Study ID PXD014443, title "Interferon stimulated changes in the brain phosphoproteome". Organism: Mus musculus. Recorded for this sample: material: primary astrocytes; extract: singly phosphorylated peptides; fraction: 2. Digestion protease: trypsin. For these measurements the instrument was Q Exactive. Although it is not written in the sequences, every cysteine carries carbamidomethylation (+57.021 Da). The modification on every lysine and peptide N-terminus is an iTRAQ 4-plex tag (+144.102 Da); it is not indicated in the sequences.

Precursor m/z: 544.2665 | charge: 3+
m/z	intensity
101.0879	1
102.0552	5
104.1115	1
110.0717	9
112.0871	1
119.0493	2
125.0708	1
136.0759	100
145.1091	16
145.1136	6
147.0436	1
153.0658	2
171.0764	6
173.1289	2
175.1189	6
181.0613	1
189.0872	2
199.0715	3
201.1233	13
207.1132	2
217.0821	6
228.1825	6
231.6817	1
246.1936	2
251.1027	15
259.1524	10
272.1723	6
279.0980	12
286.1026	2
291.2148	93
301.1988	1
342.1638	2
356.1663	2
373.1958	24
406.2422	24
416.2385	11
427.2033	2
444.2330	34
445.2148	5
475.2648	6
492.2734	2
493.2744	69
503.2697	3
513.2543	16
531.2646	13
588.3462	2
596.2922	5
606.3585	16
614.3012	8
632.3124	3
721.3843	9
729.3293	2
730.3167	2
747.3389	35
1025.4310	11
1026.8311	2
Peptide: NNASTDYDLSDK (high, 99%)
Mods: only the fixed ones
Error: +3.1 ppm
Intensity explained: 89%
Bonds covered: 11 of 11
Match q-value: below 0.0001
Explained peaks: imm. Y (136.0759), y1+ (291.2148), y3+ (493.2744), b6+ (747.3389), b3+ (444.2330), y2+ (406.2422), b2+ (373.1958), b4-H2O+ (513.2543), whole tag (145.1091), y4+ (606.3585), int(DY-CO) (251.1027), int(LS) (201.1233), b4+ (531.2646), int(DY) (279.0980), a3+ (416.2385), b8+ (1025.4310), b1+ (259.1524), y5+ (721.3843), b5-H2O+ (614.3012), int(TD) (217.0821), int(ST-H2O) (171.0764), y3-H2O+ (475.2648), int(TD-H2O) (199.0715), a4+ (503.2697), b5+ (632.3124), b6-H2O+ (729.3293), b6-NH3+ (730.3167), int(LS-CO) (173.1289), y4-H2O+ (588.3462), int(ST) (189.0872), b3-NH3+ (427.2033), b2-NH3+ (356.1663)